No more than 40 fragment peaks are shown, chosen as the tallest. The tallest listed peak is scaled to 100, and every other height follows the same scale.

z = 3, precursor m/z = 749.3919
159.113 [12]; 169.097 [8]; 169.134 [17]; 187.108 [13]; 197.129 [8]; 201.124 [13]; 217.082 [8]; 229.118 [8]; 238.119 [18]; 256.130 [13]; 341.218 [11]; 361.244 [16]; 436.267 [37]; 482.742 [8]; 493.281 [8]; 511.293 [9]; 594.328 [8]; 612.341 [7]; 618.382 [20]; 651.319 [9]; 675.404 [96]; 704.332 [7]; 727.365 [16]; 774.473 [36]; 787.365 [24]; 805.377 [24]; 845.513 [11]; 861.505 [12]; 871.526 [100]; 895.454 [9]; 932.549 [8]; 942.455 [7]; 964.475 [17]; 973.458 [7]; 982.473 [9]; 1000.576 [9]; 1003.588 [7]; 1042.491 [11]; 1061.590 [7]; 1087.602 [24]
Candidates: no confident match
Observed mass: 2245.154 Da

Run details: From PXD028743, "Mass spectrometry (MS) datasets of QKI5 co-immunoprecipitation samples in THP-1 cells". Sampled organism(s): Homo sapiens. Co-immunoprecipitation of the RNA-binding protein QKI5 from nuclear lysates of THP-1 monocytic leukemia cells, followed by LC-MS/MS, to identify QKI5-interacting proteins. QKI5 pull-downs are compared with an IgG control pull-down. Nuclei isolated by subcellular fractionation, lysed in RIPA buffer, immunoprecipitated with anti-QKI5 or IgG plus protein A beads; eluates run on SDS-PAGE, bands excised, in-gel trypsin digestion, desalting; LC-MS/MS on Q Exactive. Digestion enzyme: trypsin. The peptide ions were fragmented by HCD; the mass spectrometer was Q Exactive.